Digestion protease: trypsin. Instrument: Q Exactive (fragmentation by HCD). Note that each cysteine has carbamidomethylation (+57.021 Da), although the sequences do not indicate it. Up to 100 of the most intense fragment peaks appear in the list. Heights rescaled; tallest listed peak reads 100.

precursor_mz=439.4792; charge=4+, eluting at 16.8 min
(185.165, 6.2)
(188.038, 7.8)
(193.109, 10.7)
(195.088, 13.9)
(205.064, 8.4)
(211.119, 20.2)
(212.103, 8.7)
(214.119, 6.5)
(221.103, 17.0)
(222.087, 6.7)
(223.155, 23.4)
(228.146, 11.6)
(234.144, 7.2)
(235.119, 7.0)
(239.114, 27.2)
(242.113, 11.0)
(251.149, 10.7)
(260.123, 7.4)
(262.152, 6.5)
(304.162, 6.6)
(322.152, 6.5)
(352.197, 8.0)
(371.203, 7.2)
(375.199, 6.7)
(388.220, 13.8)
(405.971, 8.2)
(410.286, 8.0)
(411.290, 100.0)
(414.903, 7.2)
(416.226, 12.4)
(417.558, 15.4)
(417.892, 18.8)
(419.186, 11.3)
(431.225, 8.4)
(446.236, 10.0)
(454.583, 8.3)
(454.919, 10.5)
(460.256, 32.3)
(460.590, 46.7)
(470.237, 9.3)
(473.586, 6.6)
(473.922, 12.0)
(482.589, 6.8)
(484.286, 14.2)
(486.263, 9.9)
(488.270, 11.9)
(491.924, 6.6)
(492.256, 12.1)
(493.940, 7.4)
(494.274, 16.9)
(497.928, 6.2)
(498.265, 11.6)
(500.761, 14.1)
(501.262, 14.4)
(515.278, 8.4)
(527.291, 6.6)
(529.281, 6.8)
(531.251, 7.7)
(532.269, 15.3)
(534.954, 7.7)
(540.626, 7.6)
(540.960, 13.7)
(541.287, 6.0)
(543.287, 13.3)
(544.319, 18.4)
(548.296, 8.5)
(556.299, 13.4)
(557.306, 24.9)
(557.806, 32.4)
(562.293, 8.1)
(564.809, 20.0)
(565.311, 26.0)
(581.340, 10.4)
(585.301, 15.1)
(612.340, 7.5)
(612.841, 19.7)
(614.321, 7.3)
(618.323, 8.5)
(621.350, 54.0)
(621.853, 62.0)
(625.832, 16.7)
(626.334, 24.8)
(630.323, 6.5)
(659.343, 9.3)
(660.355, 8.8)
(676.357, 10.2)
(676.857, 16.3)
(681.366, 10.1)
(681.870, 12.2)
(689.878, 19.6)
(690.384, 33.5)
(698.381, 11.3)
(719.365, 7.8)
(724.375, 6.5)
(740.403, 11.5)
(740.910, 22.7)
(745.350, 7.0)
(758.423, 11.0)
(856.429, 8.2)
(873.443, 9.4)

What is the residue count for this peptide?
It has 16 residues.

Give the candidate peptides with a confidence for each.
#1 AGM[Oxidation]THIVRDVDRPGSK, 0.99

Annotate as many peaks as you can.
212.103 = b3-CH4SO, 234.144 = y2, 242.113 = int. PGS, 352.197 = int. THI, 371.203 = y7-NH3 2+, 388.220 = y4, 460.256 = y12 3+, 460.590 = y12 3+ 13C, 484.286 = int. IVRD, 493.940 = y13 3+, 515.278 = y9 2+, 527.291 = y5-NH3, 544.319 = y5, 556.299 = y10-NH3 2+, 564.809 = y10 2+, 565.311 = y10 2+ 13C, 612.340 = y11-H2O 2+, 612.841 = y11-NH3 2+, 621.350 = y11 2+, 621.853 = y11 2+ 13C, 659.343 = y6, 681.366 = y12-NH3 2+, 681.870 = y12-NH3 2+ 13C, 689.878 = y12 2+, 740.403 = y13 2+, 758.423 = y7, 873.443 = y8

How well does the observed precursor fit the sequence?
The error is -0.9 ppm relative to the theoretical m/z of 439.4796.

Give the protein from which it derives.
Ribosomal protein L3 (LMXM_31_3130, E9B396), residues 51 to 66; the same sequence is also encoded elsewhere (other genes: 1).

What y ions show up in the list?
y2, y4, y5, y6, y7, y8, y9, y10, y11, y12 and y13.

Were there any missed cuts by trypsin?
Missed cleavage count: 1; located after R8.